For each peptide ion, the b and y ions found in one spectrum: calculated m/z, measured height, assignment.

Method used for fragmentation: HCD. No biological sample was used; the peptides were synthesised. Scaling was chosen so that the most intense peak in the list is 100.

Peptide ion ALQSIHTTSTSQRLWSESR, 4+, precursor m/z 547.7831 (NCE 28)
185.128 26 b(2)
262.151 13 y(2)
313.187 3 b(3)
559.276 26 y(14)+++
574.794 8 y(9)++
596.971 10 y(15)+++
625.318 8 y(10)++
625.982 54 y(16)+++
668.668 100 y(17)+++
668.834 15 y(11)++
706.368 21 b(13)++
719.358 18 y(12)++
769.882 38 y(13)++
838.411 31 y(14)++
894.953 3 y(15)++
938.469 3 y(16)++

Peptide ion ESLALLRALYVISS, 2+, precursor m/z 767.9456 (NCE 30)
106.050 5 y(1)
193.082 45 y(2)
217.082 5 b(2)
306.166 15 y(3)
330.166 5 b(3)
401.203 5 b(4)
405.234 3 y(4)
427.758 3 b(8)++
484.300 11 b(9)++
514.287 4 b(5)
565.832 21 b(10)++
615.366 7 b(11)++
783.472 7 b(7)
854.509 11 b(8)
908.520 7 y(8)
967.594 43 b(9)
1021.604 7 y(9)
1130.657 59 b(10)
1134.688 4 y(10)
1205.725 5 y(11)
1229.725 100 b(11)
1342.809 24 b(12)

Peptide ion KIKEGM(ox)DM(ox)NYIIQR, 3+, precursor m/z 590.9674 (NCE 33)
175.119 55 y(1)
208.634 2 y(3)++
242.186 10 b(2)
303.178 34 y(2)
370.281 3 b(3)
409.707 9 b(7)++
416.262 100 y(3)
483.225 2 b(8)++
499.324 2 b(4)
529.346 97 y(4)
540.247 7 b(9)++
608.278 7 y(9)++
621.778 3 b(10)++
692.409 43 y(5)
703.381 6 b(6)
765.358 8 y(12)++
806.452 29 y(6)
818.408 5 b(7)
821.900 3 y(13)++
953.487 2 y(7)

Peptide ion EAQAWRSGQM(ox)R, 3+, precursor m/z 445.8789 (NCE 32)
175.119 16 y(1)
201.087 4 b(2)
322.154 3 y(2)
329.146 1 b(3)
375.687 35 y(6)++
450.213 3 y(3)
468.727 68 y(7)++
504.246 100 y(8)++
507.234 5 y(4)
568.275 32 y(9)++
594.266 9 y(5)
603.793 8 y(10)++

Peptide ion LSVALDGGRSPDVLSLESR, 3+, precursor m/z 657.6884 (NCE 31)
175.119 4 y(1)
201.123 20 b(2)
262.151 14 y(2)
300.192 8 b(3)
371.229 13 b(4)
391.194 2 y(3)
504.278 5 y(4)
591.310 16 y(5)
658.352 9 y(12)++
686.863 73 y(13)++
704.394 8 y(6)
744.376 81 y(14)++
800.918 76 y(15)++
803.462 13 y(7)
836.437 100 y(16)++
885.971 40 y(17)++
918.489 1 y(8)
929.487 36 y(18)++
1015.542 3 y(9)
1102.574 3 y(10)
1168.596 2 b(12)
1267.664 1 b(13)